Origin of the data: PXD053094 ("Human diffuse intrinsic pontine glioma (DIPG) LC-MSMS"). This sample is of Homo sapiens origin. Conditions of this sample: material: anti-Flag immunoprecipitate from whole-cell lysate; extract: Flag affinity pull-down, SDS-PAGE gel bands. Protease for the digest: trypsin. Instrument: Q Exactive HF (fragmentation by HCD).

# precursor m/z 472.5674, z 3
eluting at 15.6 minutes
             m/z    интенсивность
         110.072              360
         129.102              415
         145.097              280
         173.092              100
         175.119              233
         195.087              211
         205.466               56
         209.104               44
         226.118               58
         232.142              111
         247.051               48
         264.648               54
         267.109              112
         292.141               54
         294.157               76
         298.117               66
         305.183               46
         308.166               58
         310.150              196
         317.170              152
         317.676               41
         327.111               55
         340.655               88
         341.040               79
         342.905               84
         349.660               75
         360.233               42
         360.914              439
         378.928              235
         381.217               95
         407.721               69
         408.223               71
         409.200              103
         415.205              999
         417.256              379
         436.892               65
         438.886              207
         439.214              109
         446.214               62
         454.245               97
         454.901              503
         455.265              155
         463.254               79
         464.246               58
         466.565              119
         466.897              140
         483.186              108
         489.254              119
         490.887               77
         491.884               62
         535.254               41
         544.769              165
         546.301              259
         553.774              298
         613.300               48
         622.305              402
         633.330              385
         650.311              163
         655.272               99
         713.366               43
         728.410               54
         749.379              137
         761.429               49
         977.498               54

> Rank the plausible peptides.
TAHETDKSEGGKR - 0.99

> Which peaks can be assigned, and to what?
y1 175.119; y3 360.233; y4 417.256; y5 546.301; y6 633.330; y6++ 317.170; y7 761.429; y7++ 381.217; y9 977.498; y9++ 489.254; y10++ 553.774; y11++ 622.305; y11+++ 415.205; y12+++ 438.886; b2 173.092; b3 310.150; b6 655.272; y5-H2O++ 264.648; y6-H2O++ 308.166; y10-H2O++ 544.769; y11-H2O++ 613.300; b3-H2O 292.141; a2 145.097; parent-H2O+++ 466.565; int. AH 209.104; int. HE 267.109; int. HETD 483.186; H immonium 110.072; parent-H2O+++ isotope 466.897